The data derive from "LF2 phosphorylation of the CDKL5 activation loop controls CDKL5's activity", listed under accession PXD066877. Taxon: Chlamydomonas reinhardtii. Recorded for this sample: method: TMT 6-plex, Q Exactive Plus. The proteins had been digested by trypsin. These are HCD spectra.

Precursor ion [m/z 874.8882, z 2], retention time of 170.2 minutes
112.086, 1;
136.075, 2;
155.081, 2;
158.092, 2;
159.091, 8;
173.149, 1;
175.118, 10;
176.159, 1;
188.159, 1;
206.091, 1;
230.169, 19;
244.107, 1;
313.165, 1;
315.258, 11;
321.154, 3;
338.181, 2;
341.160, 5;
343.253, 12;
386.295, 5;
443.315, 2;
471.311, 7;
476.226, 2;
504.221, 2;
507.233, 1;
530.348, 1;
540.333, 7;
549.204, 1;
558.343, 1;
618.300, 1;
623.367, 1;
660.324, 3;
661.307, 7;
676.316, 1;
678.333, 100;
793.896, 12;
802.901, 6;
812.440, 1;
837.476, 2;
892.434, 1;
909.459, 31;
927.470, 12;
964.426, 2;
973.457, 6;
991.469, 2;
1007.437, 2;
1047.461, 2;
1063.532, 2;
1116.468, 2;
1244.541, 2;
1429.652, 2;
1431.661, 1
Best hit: [TMT6plex]-IQS[Phospho]M[Oxidation]GGGDPGWYR (near certain)
Chemical formula: C70[13C]4H111N19[15N]O25PS
Calculated mass: 1747.7592 Da
Error: +1.5 ppm
Explained intensity: 69%
Protein: Cilia- and flagella-associated protein 74 (CFAP74, D4P3R7)
Protein's organism: Chlamydomonas reinhardtii
Fragment assignments:
ion	m/z
imm. R-NH3	112.09
imm. Y	136.08
int. PG	155.08
y1-NH3	158.09
imm. W	159.09
y1	175.12
whole tag	230.17
int. GW	244.11
a1	315.26
y2-NH3	321.15
y2	338.18
int. PGW	341.16
b1	343.25
a2	443.32
b2	471.31
int. PGWY	504.22
y3-NH3	507.23
b3-H3PO4	540.33
y5-NH3	661.31
y5	678.33
y9	964.43
b8-H3PO4	973.46
b8-CH4SO	1007.44
y10-CH4SO	1047.46